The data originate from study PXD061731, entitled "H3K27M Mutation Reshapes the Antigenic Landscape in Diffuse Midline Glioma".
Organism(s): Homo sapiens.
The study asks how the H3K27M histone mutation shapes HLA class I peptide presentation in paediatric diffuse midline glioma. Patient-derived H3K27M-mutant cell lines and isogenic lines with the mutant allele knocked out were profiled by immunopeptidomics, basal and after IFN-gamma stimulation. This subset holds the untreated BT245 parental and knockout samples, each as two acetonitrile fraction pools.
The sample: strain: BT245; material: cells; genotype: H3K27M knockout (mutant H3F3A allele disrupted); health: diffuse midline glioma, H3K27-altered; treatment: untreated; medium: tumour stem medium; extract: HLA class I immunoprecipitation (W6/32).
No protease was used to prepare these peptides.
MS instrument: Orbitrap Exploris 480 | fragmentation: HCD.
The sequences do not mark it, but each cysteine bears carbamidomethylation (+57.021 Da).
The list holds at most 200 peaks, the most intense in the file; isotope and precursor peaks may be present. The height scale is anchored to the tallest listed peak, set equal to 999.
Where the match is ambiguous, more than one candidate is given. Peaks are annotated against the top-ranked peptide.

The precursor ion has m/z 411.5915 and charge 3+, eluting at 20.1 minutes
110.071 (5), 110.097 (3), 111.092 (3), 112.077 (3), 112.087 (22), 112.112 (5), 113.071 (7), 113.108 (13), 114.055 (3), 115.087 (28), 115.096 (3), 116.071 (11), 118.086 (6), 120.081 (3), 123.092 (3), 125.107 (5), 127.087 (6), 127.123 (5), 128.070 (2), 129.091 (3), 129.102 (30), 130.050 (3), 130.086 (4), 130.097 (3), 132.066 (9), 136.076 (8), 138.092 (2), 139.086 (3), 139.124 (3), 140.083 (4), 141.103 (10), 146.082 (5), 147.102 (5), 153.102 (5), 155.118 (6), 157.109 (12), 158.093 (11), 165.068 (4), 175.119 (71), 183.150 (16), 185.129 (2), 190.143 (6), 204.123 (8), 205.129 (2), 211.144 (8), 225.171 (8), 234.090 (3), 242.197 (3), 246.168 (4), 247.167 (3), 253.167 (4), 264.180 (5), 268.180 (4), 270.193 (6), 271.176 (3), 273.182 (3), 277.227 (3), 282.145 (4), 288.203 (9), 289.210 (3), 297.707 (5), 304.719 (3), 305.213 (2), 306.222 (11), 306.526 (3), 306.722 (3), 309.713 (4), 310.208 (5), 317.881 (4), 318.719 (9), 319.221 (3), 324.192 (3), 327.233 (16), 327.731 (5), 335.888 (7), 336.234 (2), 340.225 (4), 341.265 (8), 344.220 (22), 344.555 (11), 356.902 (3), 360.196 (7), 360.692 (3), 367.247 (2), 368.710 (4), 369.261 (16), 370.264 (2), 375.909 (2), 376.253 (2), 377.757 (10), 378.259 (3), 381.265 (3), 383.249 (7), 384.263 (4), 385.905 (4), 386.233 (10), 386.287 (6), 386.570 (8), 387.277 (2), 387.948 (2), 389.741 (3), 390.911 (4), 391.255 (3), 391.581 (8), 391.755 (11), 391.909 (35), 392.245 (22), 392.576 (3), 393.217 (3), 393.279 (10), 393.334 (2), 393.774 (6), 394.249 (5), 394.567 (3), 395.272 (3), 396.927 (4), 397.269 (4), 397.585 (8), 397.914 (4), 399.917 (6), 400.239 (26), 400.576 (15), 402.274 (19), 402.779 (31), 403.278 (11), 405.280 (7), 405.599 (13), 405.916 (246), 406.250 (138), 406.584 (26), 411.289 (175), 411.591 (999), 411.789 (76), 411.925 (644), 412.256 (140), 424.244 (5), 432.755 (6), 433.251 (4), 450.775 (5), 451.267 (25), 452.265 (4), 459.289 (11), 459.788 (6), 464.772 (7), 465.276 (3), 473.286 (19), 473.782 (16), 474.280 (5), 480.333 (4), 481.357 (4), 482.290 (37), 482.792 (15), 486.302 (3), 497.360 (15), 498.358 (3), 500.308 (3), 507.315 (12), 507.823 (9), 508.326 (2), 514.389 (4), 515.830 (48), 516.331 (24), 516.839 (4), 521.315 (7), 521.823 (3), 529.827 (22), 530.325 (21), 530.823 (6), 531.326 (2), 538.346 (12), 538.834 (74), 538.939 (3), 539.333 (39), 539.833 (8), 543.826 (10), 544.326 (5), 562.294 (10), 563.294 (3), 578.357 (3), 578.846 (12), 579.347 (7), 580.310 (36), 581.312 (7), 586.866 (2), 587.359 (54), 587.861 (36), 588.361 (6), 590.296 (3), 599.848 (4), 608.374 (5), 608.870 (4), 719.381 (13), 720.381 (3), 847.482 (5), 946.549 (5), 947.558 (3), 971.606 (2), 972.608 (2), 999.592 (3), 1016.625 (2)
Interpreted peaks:
411.59,prec+++
411.93,prec+++ isotope
405.92,prec-NH3+++
412.26,prec+++ 2nd isotope
406.25,prec-NH3+++ isotope
538.83,y8++
175.12,y1
539.33,y8++ isotope
482.29,y7++
580.31,y4
406.58,prec-NH3+++ 2nd isotope
451.27,y3
112.09,R-NH3 immonium
529.83,b8++
530.33,b8++ isotope
473.29,b7++
327.23,b5++
369.26,b3
497.36,b4
482.79,y7++ isotope
719.38,y5-NH3
157.11,y1-H2O
391.76,b6++
158.09,y1-NH3
562.29,y4-H2O
288.20,y2
318.72,b5-NH3++
341.27,a3
136.08,Y immonium
539.83,y8++ 2nd isotope
521.32,b8-NH3++
581.31,y4 isotope
360.20,y5-NH3++
464.77,b7-NH3++
432.76,y6++
270.19,b2
530.82,b8++ 2nd isotope
127.09,b2-NH3++
946.55,y7-NH3
847.48,y6-NH3
424.24,y6-NH3++
327.73,b5++ isotope
480.33,b4-NH3
368.71,y5++
282.15,y4-NH3++
253.17,b2-NH3
289.21,y2 isotope
465.28,b7-NH3++ isotope
563.29,y4-H2O isotope
271.18,y2-NH3
720.38,y5-NH3 isotope
242.20,a2
319.22,b5-NH3++ isotope
947.56,y7-NH3 isotope
531.33,b8++ 3rd isotope
370.26,b3 isotope
Proposed peptide: RLVKREYLR
ID confidence: near certain, 99%
Mods: none
Formula: C55H97N19O13
Calculated mass: 1231.7513 Da
Precursor mass error: +1.1 ppm
Backbone bonds with an ion: 8 of 8
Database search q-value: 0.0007
Protein: Meiotic recombination protein REC8 homolog (REC8, O95072)
Position in protein: 27-35
Taxon: Homo sapiens
Neutral mass: 1231.753 Da
Order not fixed by the main ion series: none